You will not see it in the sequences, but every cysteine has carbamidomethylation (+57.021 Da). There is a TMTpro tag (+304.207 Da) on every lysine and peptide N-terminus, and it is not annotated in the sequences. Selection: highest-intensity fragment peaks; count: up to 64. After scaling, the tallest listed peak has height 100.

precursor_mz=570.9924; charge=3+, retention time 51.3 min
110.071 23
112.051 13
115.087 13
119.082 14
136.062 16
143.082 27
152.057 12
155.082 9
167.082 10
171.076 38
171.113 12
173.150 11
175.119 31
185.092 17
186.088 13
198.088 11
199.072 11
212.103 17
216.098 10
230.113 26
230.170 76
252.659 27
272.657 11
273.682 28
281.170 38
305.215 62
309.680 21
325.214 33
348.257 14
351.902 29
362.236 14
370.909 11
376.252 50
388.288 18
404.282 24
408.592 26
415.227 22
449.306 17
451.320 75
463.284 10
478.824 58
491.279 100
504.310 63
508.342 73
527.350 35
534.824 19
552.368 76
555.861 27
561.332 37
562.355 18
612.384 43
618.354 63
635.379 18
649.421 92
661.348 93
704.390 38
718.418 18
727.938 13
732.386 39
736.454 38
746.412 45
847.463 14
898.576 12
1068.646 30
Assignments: 305.215 -> intact tag, 325.214 -> y3^2, 348.257 -> a1, 376.252 -> b1, 451.320 -> y1, 504.310 -> b2, 552.368 -> y2, 561.332 -> b3, 618.354 -> b4, 649.421 -> y3, 718.418 -> a5, 736.454 -> y4, 746.412 -> b5, 847.463 -> b6
Ranked matches: {"AQGGQTQSPTK": "99%"}
Monoisotopic mass: 1709.9557 Da; Share of listed intensity explained: 34%; Backbone bonds with an ion: 10 of 10; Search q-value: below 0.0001

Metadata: Species of origin: Homo sapiens. Digestion: trypsin. The fragmentation method was HCD, and the measurements were made on Orbitrap Exploris 480.